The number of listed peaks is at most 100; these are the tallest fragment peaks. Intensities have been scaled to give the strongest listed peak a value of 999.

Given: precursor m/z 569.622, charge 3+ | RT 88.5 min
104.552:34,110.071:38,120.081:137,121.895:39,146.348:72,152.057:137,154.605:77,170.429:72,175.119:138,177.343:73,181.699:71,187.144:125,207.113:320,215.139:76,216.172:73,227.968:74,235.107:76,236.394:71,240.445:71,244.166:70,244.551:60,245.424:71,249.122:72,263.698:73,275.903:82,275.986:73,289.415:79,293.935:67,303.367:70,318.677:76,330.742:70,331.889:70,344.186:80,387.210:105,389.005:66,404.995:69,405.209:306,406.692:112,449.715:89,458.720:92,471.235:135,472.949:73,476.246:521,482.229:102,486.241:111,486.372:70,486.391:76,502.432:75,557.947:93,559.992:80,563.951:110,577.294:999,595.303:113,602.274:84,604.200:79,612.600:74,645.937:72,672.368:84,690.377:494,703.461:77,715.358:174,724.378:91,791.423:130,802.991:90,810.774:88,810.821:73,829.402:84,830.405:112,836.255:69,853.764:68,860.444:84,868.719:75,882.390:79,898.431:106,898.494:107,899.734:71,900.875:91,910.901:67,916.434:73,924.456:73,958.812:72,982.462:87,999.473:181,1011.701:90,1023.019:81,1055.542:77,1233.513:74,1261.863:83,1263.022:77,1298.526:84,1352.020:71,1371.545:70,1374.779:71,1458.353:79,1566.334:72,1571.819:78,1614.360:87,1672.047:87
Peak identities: 175.119 [y1]; 405.209 [y3]; 476.246 [y4]; 577.294 [y5]; 690.377 [y6]; 791.423 [y7]; 235.107 [b2]; 471.235 [b4]; 602.274 [b5]; 715.358 [b6]; 829.402 [b7]; 916.434 [b8]; 458.720 [b8++]; 672.368 [y6-H2O]; 387.210 [y7-H2O++]; 860.444 [y8-H2O]; 406.692 [b7-NH3++]; 898.431 [b8-H2O]; 449.715 [b8-H2O++]; 999.473 [b9-H2O]; 207.113 [a2]; 563.951 [precursor-NH3+++]; 187.144 [int(TL-CO)]; 215.139 [int(TL)]; 110.071 [imm(H)]; 120.081 [imm(F)]
Candidate: SFVHMLNSTLTATER
ID confidence: almost certain
Next best: none
Mods: none; Chemical formula: C73H119N21O24S; Calculated mass: 1705.8458 Da; Bond coverage: 11 of 14; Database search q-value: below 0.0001; Protein match: serine--tRNA ligase (CHLRE_03g189400v5, A8IRT6); Protein positions: 393-407; Organism: Chlamydomonas reinhardtii; Precursor neutral mass: 1705.844 Da; Order taken from the database: S1-F2, V3-H4, T13-E14

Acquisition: The sample was taken from Chlamydomonas reinhardtii. Recorded for this sample: material: soluble secretome of mating gametes; extract: SDS-PAGE gel slice, tryptic digest. The digestion used trypsin. Measurements were performed with Orbitrap Fusion as the instrument.